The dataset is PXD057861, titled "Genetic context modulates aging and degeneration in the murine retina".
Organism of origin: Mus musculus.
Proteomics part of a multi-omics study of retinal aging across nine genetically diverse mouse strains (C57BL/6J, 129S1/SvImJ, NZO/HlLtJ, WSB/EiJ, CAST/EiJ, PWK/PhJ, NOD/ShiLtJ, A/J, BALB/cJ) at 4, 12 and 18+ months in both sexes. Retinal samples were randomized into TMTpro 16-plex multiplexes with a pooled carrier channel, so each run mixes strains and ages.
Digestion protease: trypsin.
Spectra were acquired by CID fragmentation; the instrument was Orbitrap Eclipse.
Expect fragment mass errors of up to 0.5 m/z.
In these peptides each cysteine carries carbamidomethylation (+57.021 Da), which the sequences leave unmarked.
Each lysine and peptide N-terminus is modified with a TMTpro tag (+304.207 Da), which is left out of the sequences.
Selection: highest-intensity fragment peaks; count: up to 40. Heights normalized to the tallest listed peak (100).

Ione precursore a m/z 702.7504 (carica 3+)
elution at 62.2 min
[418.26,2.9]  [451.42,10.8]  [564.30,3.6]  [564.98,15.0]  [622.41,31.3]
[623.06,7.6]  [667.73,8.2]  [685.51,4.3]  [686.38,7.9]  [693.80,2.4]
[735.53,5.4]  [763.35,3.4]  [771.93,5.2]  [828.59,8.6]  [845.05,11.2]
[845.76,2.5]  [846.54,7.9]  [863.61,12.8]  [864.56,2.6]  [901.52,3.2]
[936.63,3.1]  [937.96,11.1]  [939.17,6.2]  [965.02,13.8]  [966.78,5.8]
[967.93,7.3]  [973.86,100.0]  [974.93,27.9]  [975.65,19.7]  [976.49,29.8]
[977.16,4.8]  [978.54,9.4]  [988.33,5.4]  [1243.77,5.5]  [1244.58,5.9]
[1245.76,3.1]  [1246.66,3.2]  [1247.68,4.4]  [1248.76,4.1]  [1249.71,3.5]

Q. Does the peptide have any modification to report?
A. No, there is none to report.

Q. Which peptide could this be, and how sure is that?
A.
- LYKDDQGNLK [0.99]

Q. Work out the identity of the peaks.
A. b5^2+ = 622.41, b4^2+ = 564.98, y5 = 863.61, y9^2+ = 845.05, y1 = 451.42, y6 = 978.54, b9^2+ = 828.59, b6^2+ = 686.38, y5-17 = 846.54, b5 = 1243.77, y4 = 735.53, b8^2+ = 771.93, b1 = 418.26, y5 M+1 = 864.56

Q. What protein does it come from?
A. 17S U2 SnRNP complex component HTATSF1 (Htatsf1, Q8BGC0), residues 173 to 182.

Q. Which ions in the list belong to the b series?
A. b1, b4, b5, b6, b8 and b9.

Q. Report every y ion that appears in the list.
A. y1, y4, y5, y6 and y9.